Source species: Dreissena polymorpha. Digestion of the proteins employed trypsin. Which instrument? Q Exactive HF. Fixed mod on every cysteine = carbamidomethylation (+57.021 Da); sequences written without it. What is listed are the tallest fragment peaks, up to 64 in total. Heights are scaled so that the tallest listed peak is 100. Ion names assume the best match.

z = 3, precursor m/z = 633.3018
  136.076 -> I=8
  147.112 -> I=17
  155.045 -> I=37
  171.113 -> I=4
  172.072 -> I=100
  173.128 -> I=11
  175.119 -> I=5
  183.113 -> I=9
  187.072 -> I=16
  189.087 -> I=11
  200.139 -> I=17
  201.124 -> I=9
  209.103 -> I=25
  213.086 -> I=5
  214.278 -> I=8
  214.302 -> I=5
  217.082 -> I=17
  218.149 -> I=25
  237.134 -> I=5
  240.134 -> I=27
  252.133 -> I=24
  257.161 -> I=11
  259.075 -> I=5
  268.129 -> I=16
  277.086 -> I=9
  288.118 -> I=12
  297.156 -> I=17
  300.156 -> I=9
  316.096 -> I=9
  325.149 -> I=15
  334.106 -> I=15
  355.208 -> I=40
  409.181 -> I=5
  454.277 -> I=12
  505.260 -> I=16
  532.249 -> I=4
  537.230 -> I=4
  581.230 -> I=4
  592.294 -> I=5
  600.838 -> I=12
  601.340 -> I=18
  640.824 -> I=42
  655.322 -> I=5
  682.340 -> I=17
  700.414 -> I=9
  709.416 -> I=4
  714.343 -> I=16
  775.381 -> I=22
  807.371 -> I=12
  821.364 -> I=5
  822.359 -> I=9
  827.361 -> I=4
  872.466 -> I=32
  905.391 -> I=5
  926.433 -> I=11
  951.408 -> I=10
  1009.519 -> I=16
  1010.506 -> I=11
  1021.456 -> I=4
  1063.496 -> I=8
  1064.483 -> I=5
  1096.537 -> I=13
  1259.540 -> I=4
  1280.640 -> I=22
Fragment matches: 147.112 is y1 +K | 218.149 is y2 +A | 355.208 is y3 +H | 454.277 is y4 +V | 601.340 is y5 +F | 700.414 is y6 +V | 872.466 is y8 +GD | 1009.519 is y9 +H | 505.260 is y9^2 | 1096.537 is y10 +S | 592.294 is y11^2 +S | 1280.640 is y12 +P | 640.824 is y12^2 | 714.343 is y13^2 +M[+15.9949] | 807.371 is y15^2 +GE | 172.072 is b2 +GN | 200.139 is y2-H2O | 201.124 is y2-NH3 | 682.340 is y13-CH4SO^2 | 155.045 is b2-NH3 | 268.129 is b3-NH3 | 325.149 is b4-NH3 | 257.161 is a3 | 171.113 is internal LG | 187.072 is internal GE | 209.103 is internal HA | 237.134 is internal VH | 259.075 is internal EM[+15.9949]-H2O | 277.086 is internal EM[+15.9949] | 300.156 is internal LGE | 316.096 is internal GEM[+15.9949]-H2O | 334.106 is internal GEM[+15.9949] | 409.181 is internal PSSH | 581.230 is internal PSSHGD
Candidate: GNLGEM[+15.9949]PSSHGDVFVHAK
Certainty: firm
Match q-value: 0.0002
Organism: Dreissena polymorpha
Neutral mass: 1896.884 Da